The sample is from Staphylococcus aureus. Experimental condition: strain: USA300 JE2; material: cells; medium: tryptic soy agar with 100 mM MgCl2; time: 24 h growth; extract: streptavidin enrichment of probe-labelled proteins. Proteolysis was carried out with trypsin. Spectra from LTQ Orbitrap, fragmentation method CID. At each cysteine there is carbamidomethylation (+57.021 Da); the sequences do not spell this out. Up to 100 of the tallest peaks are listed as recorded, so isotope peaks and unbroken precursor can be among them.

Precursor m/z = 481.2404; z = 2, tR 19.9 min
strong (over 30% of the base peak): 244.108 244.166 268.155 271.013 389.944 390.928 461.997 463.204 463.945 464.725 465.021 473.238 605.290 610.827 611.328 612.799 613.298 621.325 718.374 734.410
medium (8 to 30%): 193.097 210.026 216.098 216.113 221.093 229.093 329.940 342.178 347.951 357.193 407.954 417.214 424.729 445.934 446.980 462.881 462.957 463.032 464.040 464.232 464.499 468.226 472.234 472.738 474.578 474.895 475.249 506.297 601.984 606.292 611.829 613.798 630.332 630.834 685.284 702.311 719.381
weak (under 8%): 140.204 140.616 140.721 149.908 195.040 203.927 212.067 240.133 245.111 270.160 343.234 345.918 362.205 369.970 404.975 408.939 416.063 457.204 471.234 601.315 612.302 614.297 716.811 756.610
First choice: GWLNESGAK (95%)
Mass error: -0.3 ppm; Matched intensity: 20%; Backbone bonds with an ion: 4 of 8; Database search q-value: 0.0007; Observed mass: 960.466 Da
Peak assignments:
- 718.374: y7
- 473.238: y5-H2O
- 605.290: y6
- 244.108: b2
- 719.381: y7 isotope
- 606.292: y6 isotope
- 357.193: b3
- 216.113: a2
- 472.234: prec-H2O++
- 245.111: b2 isotope
- 362.205: y4
- 471.234: b4